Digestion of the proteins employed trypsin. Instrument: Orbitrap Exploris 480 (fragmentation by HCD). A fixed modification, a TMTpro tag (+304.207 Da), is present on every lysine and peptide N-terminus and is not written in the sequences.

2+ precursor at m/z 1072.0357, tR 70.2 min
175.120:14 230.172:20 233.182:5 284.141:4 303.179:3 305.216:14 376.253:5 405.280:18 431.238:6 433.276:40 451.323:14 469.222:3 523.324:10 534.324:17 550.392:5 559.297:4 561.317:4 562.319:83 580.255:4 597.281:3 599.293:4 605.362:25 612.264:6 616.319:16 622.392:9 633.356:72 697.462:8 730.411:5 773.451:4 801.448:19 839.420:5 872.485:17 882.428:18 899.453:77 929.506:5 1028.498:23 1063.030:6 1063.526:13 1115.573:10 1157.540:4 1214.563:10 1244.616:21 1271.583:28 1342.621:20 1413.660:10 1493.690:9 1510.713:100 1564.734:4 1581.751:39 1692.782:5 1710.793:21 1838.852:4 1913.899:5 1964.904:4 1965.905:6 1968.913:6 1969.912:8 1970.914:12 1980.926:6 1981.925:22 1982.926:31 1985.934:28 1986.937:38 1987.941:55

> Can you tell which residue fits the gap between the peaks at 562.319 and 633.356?
Here the gap is 71.037, a match for alanine (A) with its residue mass of 71.037.

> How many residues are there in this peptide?
The peptide is 17 residues long.

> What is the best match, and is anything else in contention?
QEAPAAGGEEPWGQQQR
How sure: 0.99

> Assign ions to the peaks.
175.12  y1
284.14  PW internal
303.18  y2
305.22  whole tag
405.28  a1
431.24  y3
433.28  b1
469.22  PWGQ internal
534.32  a2
559.30  y4
562.32  b2
597.28  PWGQQ internal
599.29  y5-NH3
605.36  a3
616.32  y5
633.36  b3
730.41  b4
773.45  a5
801.45  b5
872.49  b6
882.43  y7-NH3
899.45  y7
929.51  b7
1028.50  y8
1063.03  p-H2O++
1063.53  p-NH3++
1115.57  b9
1157.54  y9
1214.56  y10
1244.62  b10
1271.58  y11
1342.62  y12
1413.66  y13
1493.69  y14-NH3
1510.71  y14
1564.73  y15-NH3
1581.75  y15
1692.78  y16-H2O
1710.79  y16

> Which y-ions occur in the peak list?
y1, y2, y3, y4, y5, y7, y8, y9, y10, y11, y12, y13, y14, y15 and y16.

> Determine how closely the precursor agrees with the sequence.
Since the calculated m/z is 1072.0280, the error works out to +7.2 ppm.

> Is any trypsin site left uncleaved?
Missed cleavages: none.

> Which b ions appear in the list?
b1, b2, b3, b4, b5, b6, b7, b9 and b10.